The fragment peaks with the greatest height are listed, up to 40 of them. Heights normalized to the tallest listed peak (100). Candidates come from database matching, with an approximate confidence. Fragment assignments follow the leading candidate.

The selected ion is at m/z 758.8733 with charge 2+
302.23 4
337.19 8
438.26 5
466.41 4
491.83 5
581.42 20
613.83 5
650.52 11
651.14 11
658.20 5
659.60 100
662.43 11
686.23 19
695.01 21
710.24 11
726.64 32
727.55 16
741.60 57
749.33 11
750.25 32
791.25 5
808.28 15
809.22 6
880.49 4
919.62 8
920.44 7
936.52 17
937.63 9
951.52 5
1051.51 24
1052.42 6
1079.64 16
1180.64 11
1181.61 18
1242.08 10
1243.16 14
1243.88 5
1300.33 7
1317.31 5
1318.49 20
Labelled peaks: y7 at 936.52, y8 at 1051.51, y9 at 1180.64, y10(2+) at 659.60, b3 at 337.19, b4 at 466.41, b5 at 581.42, b8 at 951.52, b9 at 1079.64, y7-NH3 at 919.62, y10-H2O(2+) at 650.52, b7-NH3 at 791.25, b7 or y6 at 808.28, parent-H2O(2+) at 750.25, y7 13C at 937.63, y8 13C at 1052.42
Potential peptides:
#1 AQHEDQVE(+14.02)QYKK, 80%
#2 something unlisted, 20%

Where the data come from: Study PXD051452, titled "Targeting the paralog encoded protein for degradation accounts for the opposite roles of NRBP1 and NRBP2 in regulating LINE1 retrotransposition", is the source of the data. Source species: Homo sapiens. Sample details: strain: MCF-7; material: cells; extract: immunoprecipitate, in-gel trypsin digest. Proteins were proteolysed with trypsin. Fragment tolerance: 0.5 m/z.